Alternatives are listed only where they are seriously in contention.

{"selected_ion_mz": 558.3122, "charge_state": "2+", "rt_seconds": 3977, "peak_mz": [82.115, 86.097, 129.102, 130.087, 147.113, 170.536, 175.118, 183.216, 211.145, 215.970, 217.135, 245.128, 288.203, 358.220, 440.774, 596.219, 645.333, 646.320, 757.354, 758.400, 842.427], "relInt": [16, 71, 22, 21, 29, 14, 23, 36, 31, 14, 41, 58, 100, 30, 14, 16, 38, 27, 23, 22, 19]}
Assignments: 175.118 [y_1 +R], 288.203 [y_2 +I], 645.333 [y_6], 211.145 [b_2 +IP], 358.220 [b_3 +F], 217.135 [int(PF-CO)], 245.128 [int(PF)], 86.097 [imm L/I]
Putative peptide: IPFIANGDIR
Estimated confidence: 98%
Next best: none found
Molecular formula: C51H82N14O14; Error: -3.3 ppm; Source protein: tRNA-dihydrouridine synthase (SPD_2016, A0A0H2ZPX5); Species: Streptococcus pneumoniae; Neutral mass: 1114.610 Da; Residues the ladder does not order: I1-P2, A5-D8

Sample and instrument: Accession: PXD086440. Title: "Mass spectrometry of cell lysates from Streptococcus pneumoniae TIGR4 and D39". Organisms in this study: Streptococcus pneumoniae TIGR4 and Streptococcus pneumoniae D39. Recorded for this sample: strain: TIGR4; genotype: wild type; material: cell lysate; extract: size-exclusion fractions 4-5, >10 kDa, SDS-PAGE band. The digesting enzyme was trypsin. Data acquired on Q Exactive HF.